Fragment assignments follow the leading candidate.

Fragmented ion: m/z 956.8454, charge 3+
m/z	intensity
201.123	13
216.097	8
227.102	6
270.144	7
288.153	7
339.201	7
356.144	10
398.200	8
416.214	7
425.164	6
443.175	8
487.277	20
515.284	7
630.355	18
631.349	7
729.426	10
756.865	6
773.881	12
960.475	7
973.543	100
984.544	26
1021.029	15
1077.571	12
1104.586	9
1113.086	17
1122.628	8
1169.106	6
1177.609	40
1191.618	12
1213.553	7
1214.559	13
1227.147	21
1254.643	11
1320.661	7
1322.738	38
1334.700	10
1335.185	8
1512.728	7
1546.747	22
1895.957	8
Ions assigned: y6 (630.355), y7 +V (729.426), y9 +PF (973.543), y9++ (487.277), y10 +M (1104.586), y11 +S (1191.618), y12 +E (1320.661), y14 +PE (1546.747), y14++ (773.881), y18++ (1021.029), y19++ +L (1077.571), y20++ +A (1113.086), y21++ +E (1177.609), y22++ +V (1227.147), y24++ +SQ (1334.700), b2 +SL (201.123), b3 +S (288.153), b4 +Q (416.214), b5 +V (515.284), b9 (984.544), b12 +PLQ (1322.738), b17 (1895.957), y21-NH3++ (1169.106), b3-H2O (270.144), b4-H2O (398.200), internal-SQ (216.097), internal-PE (227.102), internal-PLQ (339.201), internal-PEE (356.144), internal-PEES (443.175)
Putative peptide: SLSQVEALRPLQPEESMPFVGEVLGR
Conf.: very likely
Other possibilities: -
Monoisotopic mass: 2867.4851 Da | Neutral mass: 2867.514 Da

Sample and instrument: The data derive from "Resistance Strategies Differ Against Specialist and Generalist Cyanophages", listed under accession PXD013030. Experimental condition: organism: Synechococcus; treatment: cyanophage infection. Peptides were generated by digestion with trypsin. MS instrument: Q Exactive | fragmentation: HCD.